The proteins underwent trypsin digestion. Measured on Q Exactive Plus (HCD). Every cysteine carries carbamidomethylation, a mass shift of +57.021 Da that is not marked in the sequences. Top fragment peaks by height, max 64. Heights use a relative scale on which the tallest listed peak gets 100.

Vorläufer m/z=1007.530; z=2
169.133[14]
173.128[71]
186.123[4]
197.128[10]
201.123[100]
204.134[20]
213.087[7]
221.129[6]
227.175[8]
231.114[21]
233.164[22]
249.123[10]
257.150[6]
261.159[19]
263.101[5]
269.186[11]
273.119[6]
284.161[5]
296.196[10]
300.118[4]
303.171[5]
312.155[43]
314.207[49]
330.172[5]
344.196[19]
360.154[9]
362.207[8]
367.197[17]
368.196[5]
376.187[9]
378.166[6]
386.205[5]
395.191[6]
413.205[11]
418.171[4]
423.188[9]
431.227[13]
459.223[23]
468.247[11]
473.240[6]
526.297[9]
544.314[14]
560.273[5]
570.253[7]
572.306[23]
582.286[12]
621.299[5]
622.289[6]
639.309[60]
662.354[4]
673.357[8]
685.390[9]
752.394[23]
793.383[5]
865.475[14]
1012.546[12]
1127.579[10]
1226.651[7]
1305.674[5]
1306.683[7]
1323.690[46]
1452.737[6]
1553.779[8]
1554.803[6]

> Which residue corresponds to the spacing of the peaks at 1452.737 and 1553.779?
The distance between the peaks is 101.042, which fits the residue mass of threonine (T), 101.048.

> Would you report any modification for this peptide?
No, there is none to report.

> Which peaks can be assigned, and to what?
{"b2": 201.123, "a2": 173.128, "y6": 639.309, "b3": 314.207, "y12": 1323.690, "int PVD": 312.155, "int PVDF": 459.223, "y7": 752.394, "int PVDFL": 572.306, "int LF-CO": 233.164, "int FT-H2O": 231.114, "y2": 204.134, "int LFT-H2O": 344.196, "int LF": 261.159, "y3": 367.197, "int PV-CO": 169.133, "b5-H2O": 544.314, "y8": 865.475, "y9": 1012.546, "y5": 582.286, "y4": 468.247, "b3-H2O": 296.196, "y10": 1127.579, "int FT": 249.123, "int PV": 197.128, "int PVDFLI": 685.390, "int FTE-H2O": 360.154, "int DFL": 376.187, "b6-H2O": 673.357, "int LFT": 362.207, "int LL": 227.175, "y14": 1553.779, "y12-H2O M+1": 1306.683, "y11": 1226.651, "y6-NH3": 622.289, "int GNT": 273.119, "int FTE": 378.166, "int FT-CO": 221.129, "y13": 1452.737, "int DF": 263.101, "y12-H2O": 1305.674, "int IGNT": 386.205, "y6-H2O": 621.299, "y12++": 662.354, "y2-H2O": 186.123}

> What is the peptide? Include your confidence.
SLLFTEPVDFLIGNTYGK [0.99]